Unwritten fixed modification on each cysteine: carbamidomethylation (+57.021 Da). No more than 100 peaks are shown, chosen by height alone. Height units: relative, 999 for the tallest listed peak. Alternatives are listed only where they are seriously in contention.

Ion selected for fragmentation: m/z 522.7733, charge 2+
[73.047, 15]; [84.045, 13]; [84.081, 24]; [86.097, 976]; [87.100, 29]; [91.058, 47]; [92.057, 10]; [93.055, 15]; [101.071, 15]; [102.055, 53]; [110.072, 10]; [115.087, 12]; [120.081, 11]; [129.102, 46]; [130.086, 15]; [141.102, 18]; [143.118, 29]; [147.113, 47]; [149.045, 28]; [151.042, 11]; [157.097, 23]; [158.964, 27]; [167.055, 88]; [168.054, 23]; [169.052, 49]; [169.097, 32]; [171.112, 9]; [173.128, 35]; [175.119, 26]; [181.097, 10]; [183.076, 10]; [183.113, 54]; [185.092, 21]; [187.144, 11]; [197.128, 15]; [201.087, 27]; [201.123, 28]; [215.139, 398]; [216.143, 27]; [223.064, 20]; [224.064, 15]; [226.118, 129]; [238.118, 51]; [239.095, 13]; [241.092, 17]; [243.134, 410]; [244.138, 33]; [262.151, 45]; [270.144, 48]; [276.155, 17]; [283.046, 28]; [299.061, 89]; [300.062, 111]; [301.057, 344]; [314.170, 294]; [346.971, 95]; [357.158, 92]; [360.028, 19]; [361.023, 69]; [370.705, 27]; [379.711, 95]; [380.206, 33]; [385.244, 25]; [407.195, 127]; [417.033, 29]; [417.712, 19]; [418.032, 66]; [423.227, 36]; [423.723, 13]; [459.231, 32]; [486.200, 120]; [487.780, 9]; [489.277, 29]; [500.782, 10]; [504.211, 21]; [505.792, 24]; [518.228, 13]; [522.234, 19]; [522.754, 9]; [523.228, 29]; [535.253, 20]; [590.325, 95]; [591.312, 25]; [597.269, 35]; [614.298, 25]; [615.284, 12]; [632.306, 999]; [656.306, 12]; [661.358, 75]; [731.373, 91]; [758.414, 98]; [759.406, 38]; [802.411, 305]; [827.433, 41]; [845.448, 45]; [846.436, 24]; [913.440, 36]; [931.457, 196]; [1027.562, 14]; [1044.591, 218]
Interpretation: IEAVPQMEK
Estimated confidence: very strong
Modified residues: none
Elemental formula: C45H77N11O15S
Monoisotopic mass: 1043.5321 Da
Error: -0.1 ppm
Matched intensity: 62%
Protein's organism: Nitrososphaera viennensis
Stretches of unproven order: none
Ion assignments: 84.05 (immonium E-H2O); 84.08 (immonium K-NH3); 86.10 (immonium L/I); 87.10 (immonium L/I iso1); 101.07 (immonium Q); 102.06 (immonium E); 129.10 (y1-H2O); 130.09 (y1-NH3); 143.12 (int(AV-CO)); 147.11 (y1); 171.11 (int(AV)); 183.08 (int(EA-H2O)); 197.13 (int(VP)); 201.09 (int(EA)); 215.14 (a2); 216.14 (a2 iso1); 226.12 (int(PQ)); 243.13 (b2); 244.14 (b2 iso1); 276.16 (y2); 314.17 (b3); 357.16 (int(PQM)); 407.20 (y3); 486.20 (int(PQME)); 518.23 (y4-NH3); 535.25 (y4); 614.30 (y5-H2O); 615.28 (y5-NH3); 632.31 (y5); 731.37 (y6); 802.41 (y7); 913.44 (y8-H2O); 931.46 (y8)

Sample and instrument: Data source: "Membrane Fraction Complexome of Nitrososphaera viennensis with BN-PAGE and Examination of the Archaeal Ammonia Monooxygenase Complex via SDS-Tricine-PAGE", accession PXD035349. The sample analysed here came from Nitrososphaera viennensis EN76. Sample details: strain: EN76; material: membrane fraction; medium: freshwater medium with ammonium chloride and pyruvate; setting: continuous bioreactor culture; extract: n-dodecyl-beta-D-maltoside solubilised membrane proteins, gel bands. The digestion used trypsin. The experiment used Q Exactive HF as its mass spectrometer. Charge deconvolution was applied to those fragments whose charge was readable.